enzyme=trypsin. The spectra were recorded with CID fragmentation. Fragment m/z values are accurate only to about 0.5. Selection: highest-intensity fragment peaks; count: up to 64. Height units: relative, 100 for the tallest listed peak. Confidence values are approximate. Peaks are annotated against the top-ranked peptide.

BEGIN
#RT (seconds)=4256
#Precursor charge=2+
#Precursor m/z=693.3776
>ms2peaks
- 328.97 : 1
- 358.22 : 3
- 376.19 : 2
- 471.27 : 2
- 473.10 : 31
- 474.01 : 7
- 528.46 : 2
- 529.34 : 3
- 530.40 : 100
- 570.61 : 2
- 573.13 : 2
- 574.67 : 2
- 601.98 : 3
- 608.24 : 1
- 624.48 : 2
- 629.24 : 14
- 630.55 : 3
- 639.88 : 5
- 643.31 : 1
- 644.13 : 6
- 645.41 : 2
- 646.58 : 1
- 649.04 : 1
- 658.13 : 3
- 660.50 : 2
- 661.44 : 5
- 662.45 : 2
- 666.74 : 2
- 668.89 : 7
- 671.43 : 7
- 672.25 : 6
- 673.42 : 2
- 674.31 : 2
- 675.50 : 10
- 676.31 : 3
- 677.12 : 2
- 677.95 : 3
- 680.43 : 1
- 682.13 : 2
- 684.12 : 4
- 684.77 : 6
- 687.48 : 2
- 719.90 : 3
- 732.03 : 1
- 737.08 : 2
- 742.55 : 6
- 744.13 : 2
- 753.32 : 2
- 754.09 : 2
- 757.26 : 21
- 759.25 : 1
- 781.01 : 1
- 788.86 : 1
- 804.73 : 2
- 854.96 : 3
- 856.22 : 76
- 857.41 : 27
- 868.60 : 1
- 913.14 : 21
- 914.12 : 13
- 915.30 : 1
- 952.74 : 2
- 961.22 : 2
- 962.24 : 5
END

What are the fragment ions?
376.19,y1+
473.10,y2+
530.40,y3+
629.24,y4+
471.27,y7++
644.13,b6+
757.26,b7+
856.22,b8+
913.14,b9+
358.22,y1-H2O+
474.01,y2+ isotope
857.41,b8+ isotope
914.12,b9+ isotope

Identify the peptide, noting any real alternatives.
(ac)-SEADQALVGPK(tmt) [99%]

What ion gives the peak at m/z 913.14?
The ion b9+ gives the peak at m/z 913.14; it corresponds to the first 9 residues (SEADQALVG), charge 1+.

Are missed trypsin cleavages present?
The peptide contains none.